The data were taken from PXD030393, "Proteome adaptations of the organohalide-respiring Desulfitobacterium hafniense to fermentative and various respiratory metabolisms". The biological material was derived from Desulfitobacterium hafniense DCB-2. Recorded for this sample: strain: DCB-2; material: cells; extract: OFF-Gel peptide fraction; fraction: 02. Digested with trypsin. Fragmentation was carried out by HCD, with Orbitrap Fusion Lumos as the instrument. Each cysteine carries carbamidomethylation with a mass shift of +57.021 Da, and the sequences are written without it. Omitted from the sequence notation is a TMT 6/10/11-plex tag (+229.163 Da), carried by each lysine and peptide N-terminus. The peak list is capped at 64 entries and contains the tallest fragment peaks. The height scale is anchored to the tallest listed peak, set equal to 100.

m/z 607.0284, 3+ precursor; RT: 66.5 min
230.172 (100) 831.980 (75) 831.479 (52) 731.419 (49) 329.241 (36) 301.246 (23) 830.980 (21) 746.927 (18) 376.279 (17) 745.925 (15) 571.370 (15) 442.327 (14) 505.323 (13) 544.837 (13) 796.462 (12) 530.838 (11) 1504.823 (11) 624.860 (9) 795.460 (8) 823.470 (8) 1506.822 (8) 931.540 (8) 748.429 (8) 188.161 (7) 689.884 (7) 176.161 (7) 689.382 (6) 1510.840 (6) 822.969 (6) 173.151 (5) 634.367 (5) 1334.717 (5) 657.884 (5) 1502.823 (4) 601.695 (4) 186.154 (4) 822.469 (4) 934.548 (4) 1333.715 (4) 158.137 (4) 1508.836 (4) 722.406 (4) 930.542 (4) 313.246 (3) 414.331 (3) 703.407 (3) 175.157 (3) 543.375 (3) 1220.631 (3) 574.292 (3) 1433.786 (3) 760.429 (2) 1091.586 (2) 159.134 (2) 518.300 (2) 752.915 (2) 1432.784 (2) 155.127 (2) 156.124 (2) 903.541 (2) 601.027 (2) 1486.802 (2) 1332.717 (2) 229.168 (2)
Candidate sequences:
  VIECKPEEK - 99%
Modifications: only the fixed ones | Molecular formula: C72[13C]12H142N15[15N]3O23S | Calculated mass: 1818.0530 Da | Cleavages seen: 7 of 8 | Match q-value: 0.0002 | Order not fixed by the main ion series: C4-K5
Assigned peaks: tag ion 230.172, y4 731.419, b1 329.241, a1 301.246, y1 376.279, y8 2+ 745.925, b3 571.370, b2 442.327, y2 505.323, b5 2+ 544.837, y6 2+ 624.860, y7 2+ M+1 689.884, y7 2+ 689.382, y3 634.367, b7 2+ 657.884, b8 2+ 722.406, a2 414.331, a3 543.375, int(IECK) 760.429, p-H2O 3+ 601.027